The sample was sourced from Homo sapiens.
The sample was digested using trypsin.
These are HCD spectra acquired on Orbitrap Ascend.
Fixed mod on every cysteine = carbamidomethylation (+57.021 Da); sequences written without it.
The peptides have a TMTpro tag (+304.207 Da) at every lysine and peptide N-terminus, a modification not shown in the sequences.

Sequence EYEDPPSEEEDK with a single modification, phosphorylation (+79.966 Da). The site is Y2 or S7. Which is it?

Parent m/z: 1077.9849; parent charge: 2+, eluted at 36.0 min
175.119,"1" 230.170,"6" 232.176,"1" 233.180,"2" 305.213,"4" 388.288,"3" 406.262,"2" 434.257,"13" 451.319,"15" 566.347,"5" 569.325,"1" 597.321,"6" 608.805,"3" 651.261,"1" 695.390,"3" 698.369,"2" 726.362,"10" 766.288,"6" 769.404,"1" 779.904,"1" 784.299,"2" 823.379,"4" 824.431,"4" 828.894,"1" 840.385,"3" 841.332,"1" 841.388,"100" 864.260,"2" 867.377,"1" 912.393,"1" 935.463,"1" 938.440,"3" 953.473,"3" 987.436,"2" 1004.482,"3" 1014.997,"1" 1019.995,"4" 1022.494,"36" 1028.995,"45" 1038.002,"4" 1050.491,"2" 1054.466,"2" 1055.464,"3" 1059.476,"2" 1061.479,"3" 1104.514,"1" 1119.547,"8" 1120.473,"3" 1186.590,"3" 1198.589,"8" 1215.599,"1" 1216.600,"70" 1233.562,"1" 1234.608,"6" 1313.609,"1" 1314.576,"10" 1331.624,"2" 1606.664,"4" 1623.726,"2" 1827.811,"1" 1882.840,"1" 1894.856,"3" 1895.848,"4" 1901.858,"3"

Putting the modification on S7 matches b3 at 726.362, b4 at 841.388 and y8 at 1314.576; putting it on Y2 does not. The site is S7, and the peptide is written EYEDPPS[Phospho]EEEDK.

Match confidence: 0.99
What each peak is: 451.32 y1 +K | 566.35 y2 +D | 695.39 y3 +E | 824.43 y4 +E | 953.47 y5 +E | 1120.47 y6 +S[Phospho] | 1314.58 y8 +PP | 434.26 b1 +E | 597.32 b2 +Y | 726.36 b3 +E | 841.39 b4 +D | 938.44 b5 +P | 935.46 y5-H2O | 1022.49 y6-H3PO4 | 1119.55 y7-H3PO4 | 1216.60 y8-H3PO4 | 608.81 y8-H3PO4 2+ | 1331.62 y9-H3PO4 | 1623.73 y11-H3PO4 | 823.38 b4-H2O | 1104.51 b7-H3PO4 | 1233.56 b8-H3PO4 | 1606.66 b11-H3PO4 | 406.26 a1 | 569.33 a2 | 698.37 a3 | 1029.00 precursor-H3PO4 2+ | 305.21 whole tag